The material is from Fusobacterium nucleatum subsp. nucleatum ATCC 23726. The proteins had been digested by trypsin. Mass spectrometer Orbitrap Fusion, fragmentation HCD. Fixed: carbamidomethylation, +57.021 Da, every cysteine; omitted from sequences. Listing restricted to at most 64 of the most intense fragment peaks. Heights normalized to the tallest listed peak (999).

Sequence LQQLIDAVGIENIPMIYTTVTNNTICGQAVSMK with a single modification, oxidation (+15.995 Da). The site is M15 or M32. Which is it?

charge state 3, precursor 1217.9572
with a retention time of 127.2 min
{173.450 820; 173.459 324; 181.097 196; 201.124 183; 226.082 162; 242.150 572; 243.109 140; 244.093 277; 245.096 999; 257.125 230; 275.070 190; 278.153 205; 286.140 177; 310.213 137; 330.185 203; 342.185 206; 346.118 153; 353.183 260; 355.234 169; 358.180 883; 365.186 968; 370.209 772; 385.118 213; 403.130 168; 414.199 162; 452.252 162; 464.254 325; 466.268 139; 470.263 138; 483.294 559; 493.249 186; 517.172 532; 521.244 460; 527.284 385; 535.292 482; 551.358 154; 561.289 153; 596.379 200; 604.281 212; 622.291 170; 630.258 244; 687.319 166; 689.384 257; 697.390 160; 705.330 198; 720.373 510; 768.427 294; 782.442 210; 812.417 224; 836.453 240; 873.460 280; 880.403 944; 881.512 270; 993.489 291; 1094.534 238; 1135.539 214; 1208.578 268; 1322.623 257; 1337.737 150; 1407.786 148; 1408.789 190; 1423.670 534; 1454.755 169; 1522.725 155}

The assignment to M15 agrees with y3 at 365.186, y8 at 880.403 and y13 at 1423.670, while the assignment to M32 does not. Site = M15; peptide = LQQLIDAVGIENIPM[Oxidation]IYTTVTNNTICGQAVSMK.

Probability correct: 95%
Lower-ranked matches: LQQLIDAVGVENIPM[Oxidation]IYTTITNNTICGQAVSMK, probability 5%
Annotated peaks (first sequence):
| m/z | ion |
|---|---|
| 278.153 | y2 |
| 365.186 | y3 |
| 464.254 | y4 |
| 535.292 | y5 |
| 720.373 | y7 |
| 880.403 | y8 |
| 993.489 | y9 |
| 1094.534 | y10 |
| 1208.578 | y11 |
| 1322.623 | y12 |
| 1423.670 | y13 |
| 1522.725 | y14 |
| 242.150 | b2 |
| 370.209 | b3 |
| 483.294 | b4 |
| 596.379 | b5 |
| 782.442 | b7 |
| 881.512 | b8 |
| 1407.786 | b13 |
| 353.183 | b3-NH3 |
| 466.268 | b4-NH3 |
| 201.124 | internal TV |
| 226.082 | internal EN-H2O |
| 244.093 | internal EN |
| 245.096 | internal PM[Oxidation] |
| 257.125 | internal QQ |
| 286.140 | internal DAV |
| 346.118 | internal CGQ |
| 355.234 | internal QLI |
| 358.180 | internal IPM[Oxidation] |
| 414.199 | internal GIEN |
| 470.263 | internal QLID |
| 521.244 | internal PM[Oxidation]IY |
| 622.291 | internal PM[Oxidation]IYT |
| 1408.789 | b13 isotope |